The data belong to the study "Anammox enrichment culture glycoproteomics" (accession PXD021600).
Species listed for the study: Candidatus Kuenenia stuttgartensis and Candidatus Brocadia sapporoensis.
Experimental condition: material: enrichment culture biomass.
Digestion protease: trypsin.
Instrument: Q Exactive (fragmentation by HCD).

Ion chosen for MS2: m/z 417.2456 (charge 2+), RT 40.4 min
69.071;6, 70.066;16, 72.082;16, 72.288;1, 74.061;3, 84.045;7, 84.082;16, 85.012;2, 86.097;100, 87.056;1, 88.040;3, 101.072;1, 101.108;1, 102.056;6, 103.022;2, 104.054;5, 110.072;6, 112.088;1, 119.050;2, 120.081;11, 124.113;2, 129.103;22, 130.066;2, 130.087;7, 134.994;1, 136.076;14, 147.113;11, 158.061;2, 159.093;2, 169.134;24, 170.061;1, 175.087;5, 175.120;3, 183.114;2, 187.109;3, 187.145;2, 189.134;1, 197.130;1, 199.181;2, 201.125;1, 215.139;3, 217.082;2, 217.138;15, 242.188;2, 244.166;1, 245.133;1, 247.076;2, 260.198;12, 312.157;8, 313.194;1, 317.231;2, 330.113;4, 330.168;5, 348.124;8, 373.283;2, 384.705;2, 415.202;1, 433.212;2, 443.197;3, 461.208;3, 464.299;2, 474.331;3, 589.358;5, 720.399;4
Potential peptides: {"IMDTIIK": "99%"}
Modified residues: none
Formula: C37H68N8O11S
Calculated mass: 832.4728 Da
Error: +4.6 ppm
Explained intensity: 63%
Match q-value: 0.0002
Neutral mass: 832.477 Da
Order taken from the database: none
Matched peaks:
86.097 Imm-L/I
129.103 y1-H2O
84.082 Imm-K-NH3
217.138 a2
260.198 y2
147.113 y1
348.124 int. MDT
312.157 int. DTI-H2O
130.087 y1-NH3
589.358 y5
330.168 int. DTI
104.054 Imm-M
720.399 y6
330.113 int. MDT-H2O
474.331 y4
443.197 b4-H2O
461.208 b4
74.061 Imm-T
88.040 Imm-D
215.139 int. TI
217.082 int. DT
433.212 a4
187.145 int. TI-CO
247.076 int. MD
373.283 y3
242.188 y2-H2O
197.130 int. TI-H2O
245.133 b2
101.108 Imm-K